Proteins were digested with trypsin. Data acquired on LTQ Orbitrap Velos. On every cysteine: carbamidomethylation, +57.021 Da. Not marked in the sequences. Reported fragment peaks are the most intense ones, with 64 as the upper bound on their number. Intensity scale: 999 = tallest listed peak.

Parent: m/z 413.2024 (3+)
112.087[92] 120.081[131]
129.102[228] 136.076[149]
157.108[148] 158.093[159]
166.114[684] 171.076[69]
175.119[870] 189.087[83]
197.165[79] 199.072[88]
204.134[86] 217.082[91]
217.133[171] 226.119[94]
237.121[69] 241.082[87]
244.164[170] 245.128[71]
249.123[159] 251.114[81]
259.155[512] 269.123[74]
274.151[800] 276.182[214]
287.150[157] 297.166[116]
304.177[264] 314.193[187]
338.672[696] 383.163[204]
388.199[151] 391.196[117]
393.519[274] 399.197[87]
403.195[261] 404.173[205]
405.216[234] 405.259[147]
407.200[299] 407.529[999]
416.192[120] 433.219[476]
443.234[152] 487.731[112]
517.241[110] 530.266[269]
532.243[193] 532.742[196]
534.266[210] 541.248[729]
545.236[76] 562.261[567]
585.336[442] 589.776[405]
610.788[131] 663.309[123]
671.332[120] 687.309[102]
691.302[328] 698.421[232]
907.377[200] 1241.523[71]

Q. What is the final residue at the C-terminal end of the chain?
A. Arginine [R].

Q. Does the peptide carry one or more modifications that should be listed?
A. No modifications to list.

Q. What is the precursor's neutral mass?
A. 1236.585 Da = 3 × (m/z − 1.00728).

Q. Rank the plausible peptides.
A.
1) RFEEESERR - 99%

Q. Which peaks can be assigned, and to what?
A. {"y1": 175.119, "y2^2": 166.114, "y4^2": 274.151, "y5^2": 338.672, "y6^2": 403.195, "y8^2": 541.248, "b2": 304.177, "b3": 433.219, "b4": 562.261, "b5": 691.302, "b7": 907.377, "b8^2": 532.243, "y1-H2O": 157.108, "y1-NH3": 158.093, "y2-NH3": 314.193, "y3-NH3": 443.234, "y4-NH3": 530.266, "b2-NH3": 287.150, "b3-NH3": 416.192, "b4-NH3": 545.236, "a2": 276.182, "a4": 534.266, "a5": 663.309, "precursor-H2O^3": 407.200, "precursor-NH3^3": 407.529, "internal-ES-CO": 189.087, "internal-ES-H2O": 199.072, "internal-ES": 217.082, "imm(R-NH3)": 112.087, "imm(F)": 120.081, "b8^2 M+1": 532.742}

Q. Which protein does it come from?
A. Radixin (MGAL_10B004859, A0A8B6D723), residues 359 to 367.

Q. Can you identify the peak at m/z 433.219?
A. The annotation at m/z 433.219 is b3, which stands for the first 3 residues (RFE), charge 1+.

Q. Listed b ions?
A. b2, b3, b4, b5, b7 and b8.